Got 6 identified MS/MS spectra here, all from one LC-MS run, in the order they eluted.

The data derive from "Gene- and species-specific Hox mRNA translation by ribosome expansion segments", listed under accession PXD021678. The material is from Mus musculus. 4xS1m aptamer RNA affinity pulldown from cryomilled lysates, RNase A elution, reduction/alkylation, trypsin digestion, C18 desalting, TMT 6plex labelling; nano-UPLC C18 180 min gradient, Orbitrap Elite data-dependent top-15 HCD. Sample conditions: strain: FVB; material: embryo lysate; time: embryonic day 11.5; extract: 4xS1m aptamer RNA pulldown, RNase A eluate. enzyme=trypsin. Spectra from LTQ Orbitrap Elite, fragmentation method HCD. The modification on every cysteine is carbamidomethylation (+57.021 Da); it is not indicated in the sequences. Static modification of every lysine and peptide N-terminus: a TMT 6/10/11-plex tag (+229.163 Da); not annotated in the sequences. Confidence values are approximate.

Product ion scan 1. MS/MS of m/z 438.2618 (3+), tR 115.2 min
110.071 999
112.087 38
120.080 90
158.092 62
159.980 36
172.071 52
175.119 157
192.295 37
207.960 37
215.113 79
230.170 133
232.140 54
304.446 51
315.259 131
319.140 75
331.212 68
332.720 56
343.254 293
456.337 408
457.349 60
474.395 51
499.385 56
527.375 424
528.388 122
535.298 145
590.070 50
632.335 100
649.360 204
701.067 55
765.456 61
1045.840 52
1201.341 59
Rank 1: ILAHNGFVGR (0.99)
Precursor error: +1.6 ppm | Backbone bonds with an ion: 8 of 9 | Neutral mass: 1311.764 Da | Order taken from the database: G6-F7
Annotated peaks:
| m/z | ion |
|---|---|
| 110.071 | immonium H |
| 527.375 | b3 |
| 456.337 | b2 |
| 343.254 | b1 |
| 175.119 | y1 |
| 535.298 | y5 |
| 230.170 | tag ion |
| 315.259 | a1 |
| 120.080 | immonium F |
| 215.113 | y2-NH3 |
| 319.140 | internal-NGF |
| 331.212 | y3 |
| 158.092 | y1-NH3 |
| 457.349 | b2 isotope |
| 499.385 | a3 |
| 332.720 | b4 2+ |
| 232.140 | y2 |
| 172.071 | internal-NG |
| 112.087 | immonium R-NH3 |

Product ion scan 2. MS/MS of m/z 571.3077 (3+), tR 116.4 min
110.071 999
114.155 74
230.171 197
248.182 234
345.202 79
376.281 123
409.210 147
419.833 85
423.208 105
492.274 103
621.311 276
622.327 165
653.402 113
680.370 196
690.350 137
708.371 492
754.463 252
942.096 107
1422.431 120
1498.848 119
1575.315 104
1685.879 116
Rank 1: DFESHITNYK (0.95)
Precursor error: +1.7 ppm | Backbone bonds with an ion: 6 of 9 | Neutral mass: 1710.901 Da | Order taken from the database: S4-H5, I6-T7, N8-Y9
Annotated peaks:
| m/z | ion |
|---|---|
| 110.071 | immonium H |
| 621.311 | b3 |
| 230.171 | tag ion |
| 690.350 | b4-H2O |
| 376.281 | y1 |
| 653.402 | y3 |
| 423.208 | b5 2+ |
| 492.274 | b2 |
| 345.202 | b1 |

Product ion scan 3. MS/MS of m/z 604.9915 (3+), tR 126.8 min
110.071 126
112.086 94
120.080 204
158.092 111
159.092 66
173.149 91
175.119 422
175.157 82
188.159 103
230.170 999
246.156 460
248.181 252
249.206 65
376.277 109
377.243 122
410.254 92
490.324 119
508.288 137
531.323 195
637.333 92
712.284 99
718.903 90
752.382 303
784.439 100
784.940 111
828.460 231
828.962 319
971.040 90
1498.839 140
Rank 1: FMEDIEKSEAR (0.98)
Precursor error: +1.8 ppm | Backbone bonds with an ion: 7 of 10 | Neutral mass: 1811.953 Da | Order taken from the database: I5-E6, K7-E9
Annotated peaks:
| m/z | ion |
|---|---|
| 230.170 | tag ion |
| 246.156 | y2 |
| 175.119 | y1 |
| 120.080 | immonium F |
| 531.323 | y7 2+ |
| 508.288 | b2 |
| 377.243 | b1 |
| 158.092 | y1-NH3 |
| 784.940 | b9 2+ isotope |
| 784.439 | b9 2+ |
| 112.086 | immonium R-NH3 |
| 637.333 | b3 |
| 410.254 | y5 2+ |

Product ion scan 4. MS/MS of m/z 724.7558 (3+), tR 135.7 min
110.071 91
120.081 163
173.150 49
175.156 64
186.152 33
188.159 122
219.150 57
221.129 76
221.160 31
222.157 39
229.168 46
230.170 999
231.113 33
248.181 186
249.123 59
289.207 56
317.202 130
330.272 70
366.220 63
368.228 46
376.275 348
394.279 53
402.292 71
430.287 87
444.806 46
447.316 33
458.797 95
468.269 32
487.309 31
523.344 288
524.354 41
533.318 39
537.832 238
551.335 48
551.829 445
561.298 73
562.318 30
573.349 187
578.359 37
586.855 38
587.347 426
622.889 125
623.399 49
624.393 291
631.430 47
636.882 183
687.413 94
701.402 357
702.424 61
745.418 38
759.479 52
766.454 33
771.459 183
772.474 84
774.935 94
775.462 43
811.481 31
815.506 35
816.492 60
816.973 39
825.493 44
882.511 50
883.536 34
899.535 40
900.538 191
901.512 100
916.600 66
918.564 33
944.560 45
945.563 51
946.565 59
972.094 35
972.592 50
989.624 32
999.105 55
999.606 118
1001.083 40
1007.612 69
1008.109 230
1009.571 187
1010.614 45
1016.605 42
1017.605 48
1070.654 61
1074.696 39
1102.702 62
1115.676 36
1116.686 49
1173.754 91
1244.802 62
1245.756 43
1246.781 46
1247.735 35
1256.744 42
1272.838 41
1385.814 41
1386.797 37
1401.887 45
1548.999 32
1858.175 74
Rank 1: SLKEGEAVEFTFK (0.99)
Precursor error: +0.4 ppm | Backbone bonds with an ion: 12 of 12 | Neutral mass: 2171.246 Da | Order taken from the database: none
Annotated peaks:
| m/z | ion |
|---|---|
| 230.170 | tag ion |
| 551.829 | b6 2+ |
| 587.347 | b7 2+ |
| 701.402 | b9 2+ |
| 376.275 | y1 |
| 624.393 | y3 |
| 523.344 | y2 |
| 636.882 | b8 2+ |
| 771.459 | y4 |
| 120.081 | immonium F |
| 317.202 | b1 |
| 458.797 | b4 2+ |
| 774.935 | b10 2+ |
| 430.287 | b2 |
| 772.474 | y4 isotope |
| 221.129 | internal-FT-CO |
| 402.292 | a2 |
| 249.123 | internal-FT |
| 289.207 | a1 |
| 394.279 | b3 2+ |
| 524.354 | y2 isotope |
| 231.113 | internal-FT-H2O |
| 487.309 | b5 2+ |

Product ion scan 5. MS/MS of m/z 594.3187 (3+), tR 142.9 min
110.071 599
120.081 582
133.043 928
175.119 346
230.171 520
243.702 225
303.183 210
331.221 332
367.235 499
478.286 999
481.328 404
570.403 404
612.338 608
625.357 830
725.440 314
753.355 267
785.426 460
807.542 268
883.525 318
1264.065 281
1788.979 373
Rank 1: TFFCLSALTAHQR (0.95)
Precursor error: +2.8 ppm | Backbone bonds with an ion: 6 of 12 | Neutral mass: 1779.934 Da | Order taken from the database: C4-L8, T9-H11
Annotated peaks:
| m/z | ion |
|---|---|
| 478.286 | b2 |
| 133.043 | immonium C(cam) |
| 625.357 | b3 |
| 612.338 | y5 |
| 110.071 | immonium H |
| 120.081 | immonium F |
| 230.171 | tag ion |
| 175.119 | y1 |
| 331.221 | b1 |
| 303.183 | y2 |

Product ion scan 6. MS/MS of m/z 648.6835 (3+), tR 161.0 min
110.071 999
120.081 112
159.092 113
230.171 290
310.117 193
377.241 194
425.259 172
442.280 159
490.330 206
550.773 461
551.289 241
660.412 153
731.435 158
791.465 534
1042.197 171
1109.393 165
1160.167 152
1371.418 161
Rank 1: FLWDHGDIAFAPLGR (0.90)
Precursor error: +1.5 ppm | Backbone bonds with an ion: 5 of 14 | Neutral mass: 1943.029 Da | Order taken from the database: W3-D7, A9-A11, P12-R15
Annotated peaks:
| m/z | ion |
|---|---|
| 110.071 | immonium H |
| 550.773 | b7 2+ |
| 230.171 | tag ion |
| 490.330 | b2 |
| 377.241 | b1 |
| 310.117 | internal-DHG |
| 425.259 | y4-NH3 |
| 442.280 | y4 |
| 731.435 | y7 |
| 159.092 | immonium W |
| 120.081 | immonium F |